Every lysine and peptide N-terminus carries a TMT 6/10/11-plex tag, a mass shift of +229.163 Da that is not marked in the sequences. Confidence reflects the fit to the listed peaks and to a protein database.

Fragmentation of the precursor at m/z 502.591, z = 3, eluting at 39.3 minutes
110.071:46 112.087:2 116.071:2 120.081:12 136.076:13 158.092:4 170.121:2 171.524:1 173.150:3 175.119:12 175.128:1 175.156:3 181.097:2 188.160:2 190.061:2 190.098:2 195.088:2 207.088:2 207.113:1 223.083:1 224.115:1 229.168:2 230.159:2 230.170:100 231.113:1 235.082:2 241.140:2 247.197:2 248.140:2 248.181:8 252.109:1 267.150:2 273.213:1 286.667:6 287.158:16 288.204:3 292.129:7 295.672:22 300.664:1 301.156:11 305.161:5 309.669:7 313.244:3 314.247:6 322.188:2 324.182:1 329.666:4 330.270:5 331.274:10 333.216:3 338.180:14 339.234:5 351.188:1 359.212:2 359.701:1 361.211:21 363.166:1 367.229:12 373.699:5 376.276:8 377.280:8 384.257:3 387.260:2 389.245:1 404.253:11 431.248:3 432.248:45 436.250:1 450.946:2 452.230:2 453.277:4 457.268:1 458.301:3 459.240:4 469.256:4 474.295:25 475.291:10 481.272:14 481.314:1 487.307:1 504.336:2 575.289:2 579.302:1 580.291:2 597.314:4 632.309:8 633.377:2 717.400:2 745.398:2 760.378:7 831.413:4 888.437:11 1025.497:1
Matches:
1. HNHGAYQFFR (99%)
Mods: only the fixed ones
Monoisotopic mass: 1504.7527 Da
Backbone bonds with an ion: 9 of 9
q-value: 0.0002
Taxon: Homo sapiens
Order not shown by the fragments: none
Fragment ions: [(110.071, "imm H"), (112.087, "imm R-NH3"), (120.081, "imm F"), (136.076, "imm Y"), (158.092, "y1-NH3"), (175.119, "y1"), (230.170, "whole tag"), (241.140, "b2(2+)"), (292.129, "internal GAY"), (300.664, "b3-H2O(2+)"), (301.156, "b3-NH3(2+)"), (305.161, "y2-NH3"), (309.669, "b3(2+)"), (322.188, "y2"), (329.666, "b4-NH3(2+)"), (338.180, "b4(2+)"), (339.234, "a1"), (363.166, "internal AYQ"), (367.229, "b1"), (373.699, "b5(2+)"), (452.230, "y3-NH3"), (453.277, "a2"), (469.256, "y3"), (481.272, "b2"), (579.302, "y4-H2O"), (580.291, "y4-NH3"), (597.314, "y4"), (760.378, "y5"), (831.413, "y6"), (888.437, "y7"), (1025.497, "y8")]

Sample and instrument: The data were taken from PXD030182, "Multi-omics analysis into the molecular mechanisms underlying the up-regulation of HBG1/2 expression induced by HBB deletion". Sample: Homo sapiens. Recorded for this sample: strain: HUDEP2; material: cells; mixed conditions: wild type and HBB knockout. For digestion, trypsin was used. Setup: LTQ Orbitrap, HCD.